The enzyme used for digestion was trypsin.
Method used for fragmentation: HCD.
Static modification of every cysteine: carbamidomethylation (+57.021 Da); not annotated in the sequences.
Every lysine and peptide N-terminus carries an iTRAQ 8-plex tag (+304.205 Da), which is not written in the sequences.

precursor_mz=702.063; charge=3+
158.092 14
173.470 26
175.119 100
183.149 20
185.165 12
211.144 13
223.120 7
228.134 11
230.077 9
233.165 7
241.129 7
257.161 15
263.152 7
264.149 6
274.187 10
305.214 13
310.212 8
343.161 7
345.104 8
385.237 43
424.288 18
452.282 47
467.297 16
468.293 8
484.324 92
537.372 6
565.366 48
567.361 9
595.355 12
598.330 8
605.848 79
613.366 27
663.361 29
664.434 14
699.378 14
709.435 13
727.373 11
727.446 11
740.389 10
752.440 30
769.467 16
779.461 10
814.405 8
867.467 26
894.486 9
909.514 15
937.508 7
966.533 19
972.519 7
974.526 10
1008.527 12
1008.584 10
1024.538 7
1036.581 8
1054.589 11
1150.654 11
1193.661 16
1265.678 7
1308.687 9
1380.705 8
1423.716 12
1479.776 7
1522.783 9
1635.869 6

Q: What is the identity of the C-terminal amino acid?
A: The residue is arginine (R).

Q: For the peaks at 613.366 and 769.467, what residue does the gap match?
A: Delta = 156.101; match: arginine (R) (residue mass 156.101).

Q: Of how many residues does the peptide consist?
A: The peptide is 16 residues long.

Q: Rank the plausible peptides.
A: FLVDDGGLVDREPIVR
How sure: 99%

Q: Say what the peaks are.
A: 175.119 -> y1 | 484.324 -> y4 | 605.848 -> y11^2+ | 565.366 -> b2 | 452.282 -> b1 | 385.237 -> y6^2+ | 752.440 -> y6-NH3 | 663.361 -> y12^2+ | 613.366 -> y5 | 867.467 -> y7-NH3 | 183.149 -> PI-CO internal | 966.533 -> y8-NH3 | 424.288 -> a1 | 467.297 -> y4-NH3 | 1193.661 -> y11-NH3 | 769.467 -> y6 | 257.161 -> y2-NH3 | 664.434 -> b3 | 158.092 -> y1-NH3 | 211.144 -> PI internal | 305.214 -> cleaved tag | 1008.527 -> b7 | 1423.716 -> y13-NH3 | 595.355 -> y5-H2O | 228.134 -> GGL internal | 779.461 -> b4 | 274.187 -> y2 | 1308.687 -> y12-NH3 | 1522.783 -> y14-NH3 | 894.486 -> b5 | 230.077 -> DGG internal | 310.212 -> PIV internal | 468.293 -> y4-NH3 M+1 | 345.104 -> DDGG internal | 343.161 -> DGGL internal | 537.372 -> a2 | 1635.869 -> y15-NH3

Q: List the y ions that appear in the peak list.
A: y1, y2, y4, y5, y6, y11 and y12.

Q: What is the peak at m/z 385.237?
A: The ion y6^2+ gives the peak at m/z 385.237; it corresponds to the last 6 residues (REPIVR), charge 2+.